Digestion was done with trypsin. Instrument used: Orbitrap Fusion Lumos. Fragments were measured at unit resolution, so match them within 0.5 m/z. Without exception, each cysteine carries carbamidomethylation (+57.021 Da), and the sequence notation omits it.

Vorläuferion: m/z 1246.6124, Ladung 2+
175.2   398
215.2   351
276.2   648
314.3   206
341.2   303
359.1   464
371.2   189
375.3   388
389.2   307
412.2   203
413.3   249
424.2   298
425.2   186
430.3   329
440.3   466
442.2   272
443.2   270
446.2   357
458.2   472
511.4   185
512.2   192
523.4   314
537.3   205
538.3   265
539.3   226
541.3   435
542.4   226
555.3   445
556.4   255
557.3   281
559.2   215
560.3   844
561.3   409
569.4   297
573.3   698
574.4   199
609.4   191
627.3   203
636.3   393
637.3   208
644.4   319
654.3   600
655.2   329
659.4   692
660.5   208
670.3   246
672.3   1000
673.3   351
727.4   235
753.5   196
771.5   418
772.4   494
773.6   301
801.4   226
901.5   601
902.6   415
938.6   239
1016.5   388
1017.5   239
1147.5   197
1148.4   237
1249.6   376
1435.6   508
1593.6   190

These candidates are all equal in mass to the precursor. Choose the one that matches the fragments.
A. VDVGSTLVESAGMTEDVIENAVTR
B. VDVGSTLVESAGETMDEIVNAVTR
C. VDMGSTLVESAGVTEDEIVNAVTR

VDVGSTLVESAGETMDEIVNAVTR, labeled B.

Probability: 0.99
Peak annotations:
- y1, 175.2
- y2, 276.2
- y3, 375.3
- y4, 446.2
- y5, 560.3
- y6, 659.4
- y7, 772.4
- y8, 901.5
- y9, 1016.5
- y10, 1147.5
- b2, 215.2
- b3, 314.3
- b4, 371.2
- b5, 458.2
- b6, 559.2
- b7, 672.3
- b8, 771.5
- b5-18, 440.3
- b6-18, 541.3
- b7-18, 654.3
- b8-18, 753.5
- a7, 644.4
- y5 M+1, 561.3
- b7-18 M+1, 655.2
- y6 M+1, 660.5
- b7 M+1, 673.3
- y7 M+1, 773.6
- y8 M+1, 902.6
- y9 M+1, 1017.5